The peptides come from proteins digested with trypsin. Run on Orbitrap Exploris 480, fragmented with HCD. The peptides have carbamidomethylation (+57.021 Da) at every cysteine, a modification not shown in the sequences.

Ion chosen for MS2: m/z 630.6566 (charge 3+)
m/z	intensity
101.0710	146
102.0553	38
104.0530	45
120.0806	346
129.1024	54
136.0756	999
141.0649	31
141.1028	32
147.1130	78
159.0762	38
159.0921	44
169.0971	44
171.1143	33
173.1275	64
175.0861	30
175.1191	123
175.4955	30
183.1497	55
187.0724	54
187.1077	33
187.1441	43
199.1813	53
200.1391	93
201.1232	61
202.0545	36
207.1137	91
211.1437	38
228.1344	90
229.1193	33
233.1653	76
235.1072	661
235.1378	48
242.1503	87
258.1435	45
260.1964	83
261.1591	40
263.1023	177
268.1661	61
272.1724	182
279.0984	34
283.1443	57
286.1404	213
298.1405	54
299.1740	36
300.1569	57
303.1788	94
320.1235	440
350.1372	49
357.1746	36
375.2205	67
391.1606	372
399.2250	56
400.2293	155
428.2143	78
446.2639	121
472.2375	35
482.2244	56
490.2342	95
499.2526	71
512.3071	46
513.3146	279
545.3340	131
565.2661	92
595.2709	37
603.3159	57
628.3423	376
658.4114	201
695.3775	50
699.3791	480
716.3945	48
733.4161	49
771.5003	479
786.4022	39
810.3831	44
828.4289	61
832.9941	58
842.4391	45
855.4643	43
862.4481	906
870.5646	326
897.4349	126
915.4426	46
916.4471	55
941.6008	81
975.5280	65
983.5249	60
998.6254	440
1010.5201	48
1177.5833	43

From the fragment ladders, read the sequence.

Taking the precursor at m/z 630.6566 with its charge of 3+, we get a neutral mass of 1888.948 Da.

The y series is read from the C-terminus and starts from water plus a proton (19.018):
y1 175.1191: +156.1013 = R
y2 272.1724: +97.0533 = P
y3 400.2293: +128.0569 = Q
y4 513.3146: +113.0853 = L/I
y5 628.3423: +115.0277 = D
y6 699.3791: +71.0368 = A
y7 862.4481: +163.0690 = Y
y8 975.5280: +113.0799 = L/I
y10 1177.5833: +202.0553 = a gap consistent with D + S
From the final y ion to the whole peptide (MH+): 712.37 = a gap of unknown composition

From the N-terminus, the b series, with one proton (1.007) as its origin:
b ion 187.0724: +186.0651 = a gap consistent with W, or A + D, or E + G
b ion 300.1569: +113.0845 = L/I
b ion 428.2143: +128.0574 = Q
b ion 499.2526: +71.0383 = A
b ion 915.4426: +416.1900 = a gap of unknown composition

Across the two ladders, b 499.2526 to the complement of y 1177.5833: 214.13 = a gap consistent with L/I + T

Result: <gap 186.0651>LQA<gap 214.13><gap 202.0553>LYADLQPR, incomplete where a mass is shown. L = Leu or Ile.

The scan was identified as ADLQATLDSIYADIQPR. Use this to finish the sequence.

AD weighs 186.064, for the gap of 186.0651.
TL weighs 214.132, for the gap of 214.13.
DS weighs 202.059, for the gap of 202.0553.
Calculated mass 1888.953 Da; observed 1888.948 Da.

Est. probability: 0.99
Assignments: {"imm(Y)": 136.0756, "y7": 862.4481, "y6": 699.3791, "y5": 628.3423, "y4": 513.3146, "y2": 272.1724, "y3": 400.2293, "imm(Q)": 101.0710, "b9-18": 897.4349, "y1": 175.1191, "b4": 428.2143, "b5": 499.2526, "y8": 975.5280, "b3": 300.1569, "b5-17": 482.2244, "b2": 187.0724, "b7-18": 695.3775, "int YAD": 350.1372, "b10-18": 1010.5201, "b9": 915.4426, "y10": 1177.5833, "a2": 159.0762, "int DLQ": 357.1746}
Likely also present: DFGAVILVADLK (2+), giving y1 147.1130, y2 260.1964, b2 263.1023, b3 320.1235, b4 391.1606, y4 446.2639, y5 545.3340, b6 603.3159, y6 658.4114, b7 716.3945, y7 771.5003, y8 870.5646, y9 941.6008, y10 998.6254